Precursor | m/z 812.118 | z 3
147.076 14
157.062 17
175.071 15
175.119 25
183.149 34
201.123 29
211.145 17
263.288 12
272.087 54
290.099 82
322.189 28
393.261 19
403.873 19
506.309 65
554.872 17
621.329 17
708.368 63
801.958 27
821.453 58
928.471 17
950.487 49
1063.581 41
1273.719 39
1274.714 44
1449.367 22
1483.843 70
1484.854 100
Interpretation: SSDLQVALHPLPILEISDFIAR
P(correct): 99%
Runners-up: -
Theoretical neutral mass: 2433.3268 Da; Intensity explained: 89%; Backbone bonds with an ion: 11 of 21; Source protein: COP9 signalosome complex subunit 6 (MMYC01_203588, A0A175W9P2); Residues: 15-36; Taxon: Madurella mycetomatis
Peak annotations: a2 at 147.076, b2-H2O at 157.062, b2 at 175.071, y1 at 175.119, PL-CO internal at 183.149, IS internal at 201.123, PL internal at 211.145, b3-H2O at 272.087, b3 at 290.099, ALH internal at 322.189, y4 at 506.309, y5 at 621.329, y6 at 708.368, y14-H2O++ at 801.958, y7 at 821.453, y8 at 950.487, y9 at 1063.581, y11 at 1273.719, y11 M+1 at 1274.714, y13 at 1483.843, b14 at 1484.854

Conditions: The material is from Madurella mycetomatis. Sample conditions: strain: MM55; material: mycelia; treatment: iron limitation; time: 7 days; medium: iron-deplete yeast nitrogen base with glucose and glutamine, pH 6.5; extract: SDS lysate, FASP tryptic digest. The protease used was trypsin. Fragment spectra were generated by HCD and measured on Q Exactive.